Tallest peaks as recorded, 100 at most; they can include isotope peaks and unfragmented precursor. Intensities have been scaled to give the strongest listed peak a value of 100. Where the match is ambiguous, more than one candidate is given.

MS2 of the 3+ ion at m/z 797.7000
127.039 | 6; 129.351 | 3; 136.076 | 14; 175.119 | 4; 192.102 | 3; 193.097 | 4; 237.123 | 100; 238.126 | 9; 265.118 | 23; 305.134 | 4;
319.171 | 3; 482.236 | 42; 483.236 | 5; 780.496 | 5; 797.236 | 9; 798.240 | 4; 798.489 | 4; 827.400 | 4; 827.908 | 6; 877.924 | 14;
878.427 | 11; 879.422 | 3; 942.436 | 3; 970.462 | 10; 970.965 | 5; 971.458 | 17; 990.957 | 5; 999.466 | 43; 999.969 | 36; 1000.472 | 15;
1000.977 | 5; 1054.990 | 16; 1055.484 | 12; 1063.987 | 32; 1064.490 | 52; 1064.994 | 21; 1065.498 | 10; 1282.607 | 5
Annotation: 136.076 immonium Y, 175.119 y1, 237.123 a2, 238.126 a2 M+1, 265.118 b2, 319.171 y3, 482.236 y4, 483.236 y4 M+1, 827.400 y14^2, 827.908 y14^2 M+1, 877.924 y15^2, 878.427 y15^2 M+1, 942.436 y16^2, 970.462 y8, 990.957 y18-17^2, 999.466 y18^2, 999.969 y18^2 M+1, 1000.472 y18^2 M+2, 1000.977 y18^2 M+3, 1054.990 y19-18^2, 1055.484 y19-18^2 M+1, 1063.987 y19^2, 1064.490 y19^2 M+1, 1064.994 y19^2 M+2, 1065.498 y19^2 M+3, 1282.607 y11
Proposed peptide: TYEGGETSQRPSQPYIDYGSR (firm, 99%)
Modifications: none
Mass error: +0.3 ppm
Explained intensity: 88%
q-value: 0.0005
Source protein: Laccase abr2 (abr2, E9RBR0)
Position in protein: 362-382
Measured neutral mass: 2390.078 Da

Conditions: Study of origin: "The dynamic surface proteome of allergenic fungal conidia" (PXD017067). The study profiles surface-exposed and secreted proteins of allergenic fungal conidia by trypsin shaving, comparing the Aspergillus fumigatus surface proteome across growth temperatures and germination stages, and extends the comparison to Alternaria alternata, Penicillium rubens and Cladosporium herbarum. The sample: material: resting conidia. Enzyme used for proteolysis: trypsin. Source instrument: Q Exactive.